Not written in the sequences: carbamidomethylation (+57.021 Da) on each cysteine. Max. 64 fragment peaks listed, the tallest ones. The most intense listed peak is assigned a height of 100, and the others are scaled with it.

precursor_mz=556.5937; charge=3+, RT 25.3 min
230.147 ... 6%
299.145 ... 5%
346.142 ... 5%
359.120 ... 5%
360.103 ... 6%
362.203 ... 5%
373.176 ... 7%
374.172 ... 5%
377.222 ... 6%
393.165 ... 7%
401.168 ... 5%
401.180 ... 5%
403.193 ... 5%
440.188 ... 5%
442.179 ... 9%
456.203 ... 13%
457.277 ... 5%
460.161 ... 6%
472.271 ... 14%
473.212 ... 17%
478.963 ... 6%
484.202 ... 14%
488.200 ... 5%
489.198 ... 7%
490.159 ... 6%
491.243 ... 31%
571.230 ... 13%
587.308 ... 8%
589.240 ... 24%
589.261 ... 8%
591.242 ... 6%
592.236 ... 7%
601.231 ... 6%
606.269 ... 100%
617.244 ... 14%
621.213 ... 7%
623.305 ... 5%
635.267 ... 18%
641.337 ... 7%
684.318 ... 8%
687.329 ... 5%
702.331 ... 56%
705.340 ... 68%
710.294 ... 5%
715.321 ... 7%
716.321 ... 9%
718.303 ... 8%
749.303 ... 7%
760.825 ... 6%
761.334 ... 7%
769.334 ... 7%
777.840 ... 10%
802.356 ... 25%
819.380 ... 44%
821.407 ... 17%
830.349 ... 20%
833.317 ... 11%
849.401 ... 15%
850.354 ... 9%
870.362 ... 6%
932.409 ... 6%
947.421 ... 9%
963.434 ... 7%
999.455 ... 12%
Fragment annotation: y3 at 362.203, y4 at 491.243, y5 at 606.269, y6 at 705.340, y7 at 819.380, y13^2 at 777.840, b4 at 472.271, b5 at 587.308, b6 at 702.331, b7 at 849.401, b8 at 963.434, b10^2 at 589.261, b13^2 at 761.334, y2-H2O at 230.147, y5-NH3 at 589.240, y6-H2O at 687.329, y7-NH3 at 802.356, y7-H2O^2 at 401.180, y12-H2O^2 at 718.303, y13-NH3^2 at 769.334, b6-H2O at 684.318, b8-H2O^2 at 473.212, DEN internal at 359.120, EDD internal at 360.103, DENT internal at 460.161
Proposed peptide: LTKEDDFNVDENTK [99%]
Molecular formula: C70H110N18O29
Error: -5.6 ppm
Bonds covered: 10 of 13
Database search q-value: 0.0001
Order not shown by the fragments: T2-E4, N12-T13

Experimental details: Peptides were generated by digestion with trypsin. Instrument: timsTOF Pro.